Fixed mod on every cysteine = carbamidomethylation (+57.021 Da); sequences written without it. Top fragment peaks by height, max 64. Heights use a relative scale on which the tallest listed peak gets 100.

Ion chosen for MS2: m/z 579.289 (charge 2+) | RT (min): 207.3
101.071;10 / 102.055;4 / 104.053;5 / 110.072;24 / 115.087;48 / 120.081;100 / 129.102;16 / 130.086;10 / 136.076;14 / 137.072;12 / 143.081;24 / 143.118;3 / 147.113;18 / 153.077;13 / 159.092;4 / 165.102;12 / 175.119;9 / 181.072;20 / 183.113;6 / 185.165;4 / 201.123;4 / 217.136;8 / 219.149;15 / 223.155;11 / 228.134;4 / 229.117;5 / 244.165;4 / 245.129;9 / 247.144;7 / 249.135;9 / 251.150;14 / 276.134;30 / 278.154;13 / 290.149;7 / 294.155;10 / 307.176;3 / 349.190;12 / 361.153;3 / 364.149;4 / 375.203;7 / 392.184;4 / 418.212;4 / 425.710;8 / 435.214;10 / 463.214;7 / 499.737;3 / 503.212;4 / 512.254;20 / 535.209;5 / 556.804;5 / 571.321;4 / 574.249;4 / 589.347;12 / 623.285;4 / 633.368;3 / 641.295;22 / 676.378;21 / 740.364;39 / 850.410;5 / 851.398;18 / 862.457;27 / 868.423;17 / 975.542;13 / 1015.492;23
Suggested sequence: [Carbamyl]-VFQVEYAMK (prob. 0.99)
PTMs: carbamylation on the N-terminus
Chemical formula: C53H80N12O15S
Calculated monoisotopic mass: 1156.5587 Da
Cleavages seen: 8 of 8
From protein: Proteasome subunit alpha type-3 (PSMA3, P25788)
Protein's organism: Homo sapiens
Observed mass: 1156.563 Da
Stretches of unproven order: none
Peak annotations: 101.07: imm. Q, 102.06: imm. E, 104.05: imm. M, 115.09: a1+, 120.08: imm. F, 129.10: y1-H2O+, 130.09: y1-NH3+, 136.08: imm. Y, 143.08: b1+, 147.11: y1+, 201.12: internal VE-CO, 228.13: internal QV, 229.12: internal VE, 276.13: internal FQ, 278.15: y2+, 290.15: b2+, 349.19: y3+, 364.15: internal EYA, 375.20: internal FQV, 392.18: internal VEY, 418.21: b3+, 425.71: y7-H2O++, 499.74: y8-NH3++, 512.25: y4+, 623.29: y5-H2O+, 641.30: y5+, 740.36: y6+, 850.41: y7-H2O+, 851.40: y7-NH3+, 868.42: y7+, 1015.49: y8+

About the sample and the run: Biological source: Homo sapiens. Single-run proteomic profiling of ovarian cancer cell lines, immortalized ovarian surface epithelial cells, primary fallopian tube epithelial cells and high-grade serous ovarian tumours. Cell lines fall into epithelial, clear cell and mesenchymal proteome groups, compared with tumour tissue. Sample details: material: cell line; strain: KURAMOCHI. Protein cleavage by trypsin. Fragmentation = HCD.